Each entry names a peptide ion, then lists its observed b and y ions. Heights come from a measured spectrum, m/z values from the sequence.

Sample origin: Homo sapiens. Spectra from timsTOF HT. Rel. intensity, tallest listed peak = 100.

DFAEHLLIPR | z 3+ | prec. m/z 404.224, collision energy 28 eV
    300.62 Th / 100 (b5 2+)
    385.26 Th / 73 (y3)
    474.78 Th / 76 (y8 2+)
    498.34 Th / 94 (y4)
    611.42 Th / 73 (y5)
    748.48 Th / 68 (y6)
    948.56 Th / 42 (y8)

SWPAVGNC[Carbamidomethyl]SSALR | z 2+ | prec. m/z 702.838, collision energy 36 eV
    371.17 Th / 60 (b3)
    533.30 Th / 76 (y5)
    693.33 Th / 35 (y6)
    807.38 Th / 58 (y7)
    864.40 Th / 100 (y8)
    963.47 Th / 78 (y9)
    1034.50 Th / 99 (y10)
    1131.56 Th / 93 (y11)

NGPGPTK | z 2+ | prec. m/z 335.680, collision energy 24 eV
    248.16 Th / 18 (y2)
    269.12 Th / 28 (b3)
    345.21 Th / 56 (y3)
    402.23 Th / 49 (y4)
    499.29 Th / 100 (y5)
    524.25 Th / 23 (b6)
    556.31 Th / 44 (y6)

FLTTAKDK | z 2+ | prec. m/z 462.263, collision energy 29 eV
    262.14 Th / 100 (y2)
    390.23 Th / 42 (y3)
    461.27 Th / 38 (y4)
    562.32 Th / 52 (y5)
    663.37 Th / 63 (y6)
    776.45 Th / 71 (y7)
    777.41 Th / 75 (b7)

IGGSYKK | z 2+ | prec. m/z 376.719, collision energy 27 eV
    228.13 Th / 5 (b3)
    275.21 Th / 5 (y2)
    438.27 Th / 10 (y3)
    525.30 Th / 5 (y4)
    582.32 Th / 8 (y5)
    606.32 Th / 4 (b6)
    639.35 Th / 100 (y6)

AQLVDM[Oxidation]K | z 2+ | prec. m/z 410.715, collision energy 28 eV
    294.15 Th / 50 (y2)
    313.19 Th / 7 (b3)
    409.18 Th / 28 (y3)
    508.24 Th / 39 (y4)
    621.33 Th / 100 (y5)
    749.39 Th / 5 (y6)

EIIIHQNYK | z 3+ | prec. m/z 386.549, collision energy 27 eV
    310.18 Th / 35 (y2)
    345.17 Th / 100 (y5 2+)
    424.22 Th / 38 (y3)
    552.28 Th / 33 (y4)
    689.34 Th / 84 (y5)
    802.42 Th / 49 (y6)

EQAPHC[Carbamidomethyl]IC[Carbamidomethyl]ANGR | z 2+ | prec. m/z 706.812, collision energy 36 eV
    258.11 Th / 18 (b2)
    329.15 Th / 46 (b3)
    346.18 Th / 15 (y3)
    417.22 Th / 100 (y4)
    563.26 Th / 38 (b5)
    577.25 Th / 45 (y5)
    690.34 Th / 95 (y6)
    723.29 Th / 56 (b6)
    836.37 Th / 29 (b7)
    850.37 Th / 83 (y7)
    987.42 Th / 20 (y8)
    996.40 Th / 23 (b8)
    1067.44 Th / 20 (b9)
    1084.48 Th / 80 (y9)
    1155.51 Th / 22 (y10)
    1181.48 Th / 18 (b10)
    1238.50 Th / 23 (b11)

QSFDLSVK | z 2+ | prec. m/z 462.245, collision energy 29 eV
    333.21 Th / 50 (y3)
    446.30 Th / 39 (y4)
    561.32 Th / 24 (y5)
    708.39 Th / 100 (y6)
    795.42 Th / 69 (y7)

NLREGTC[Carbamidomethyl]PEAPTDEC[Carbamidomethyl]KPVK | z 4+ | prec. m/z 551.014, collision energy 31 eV
    343.23 Th / 100 (y3)
    471.33 Th / 65 (y4)
    537.27 Th / 93 (y9 2+)
    570.30 Th / 40 (b5)
    572.79 Th / 55 (y10 2+)
    631.36 Th / 30 (y5)
    671.35 Th / 35 (b6)
    685.83 Th / 37 (y12 2+)
    831.38 Th / 27 (b7)
    875.43 Th / 47 (y7)
    976.48 Th / 53 (y8)
    1073.53 Th / 42 (y9)
    1144.57 Th / 32 (y10)